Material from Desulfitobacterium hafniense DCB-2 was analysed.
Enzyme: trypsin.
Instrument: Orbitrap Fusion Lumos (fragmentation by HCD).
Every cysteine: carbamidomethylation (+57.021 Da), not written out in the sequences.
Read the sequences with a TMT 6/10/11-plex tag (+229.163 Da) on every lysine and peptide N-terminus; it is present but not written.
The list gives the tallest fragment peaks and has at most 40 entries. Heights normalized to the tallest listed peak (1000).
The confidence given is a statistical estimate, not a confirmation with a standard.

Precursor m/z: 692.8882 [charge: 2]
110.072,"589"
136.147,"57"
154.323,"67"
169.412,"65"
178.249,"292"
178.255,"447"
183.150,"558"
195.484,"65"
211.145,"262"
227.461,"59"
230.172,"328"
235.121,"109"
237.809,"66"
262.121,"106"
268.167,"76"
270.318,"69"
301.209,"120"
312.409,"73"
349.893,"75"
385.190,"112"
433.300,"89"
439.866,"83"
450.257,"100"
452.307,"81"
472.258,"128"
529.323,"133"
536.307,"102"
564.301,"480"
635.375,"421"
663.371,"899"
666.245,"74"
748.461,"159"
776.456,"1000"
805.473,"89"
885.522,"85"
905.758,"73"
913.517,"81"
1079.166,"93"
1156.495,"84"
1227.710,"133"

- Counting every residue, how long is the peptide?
  10 residues.

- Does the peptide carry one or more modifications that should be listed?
  Negative.

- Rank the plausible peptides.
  {"GYNVLHPIGW": "98%"}

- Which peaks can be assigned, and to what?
  - 262.121: y2
- 472.258: y4
- 450.257: b2
- 564.301: b3
- 663.371: b4
- 776.456: b5
- 913.517: b6
- 536.307: a3
- 635.375: a4
- 748.461: a5
- 885.522: a6
- 183.150: internal-PI-CO
- 211.145: internal-PI
- 235.121: internal-HP
- 268.167: internal-PIG
- 110.072: imm(H)
- 230.172: intact tag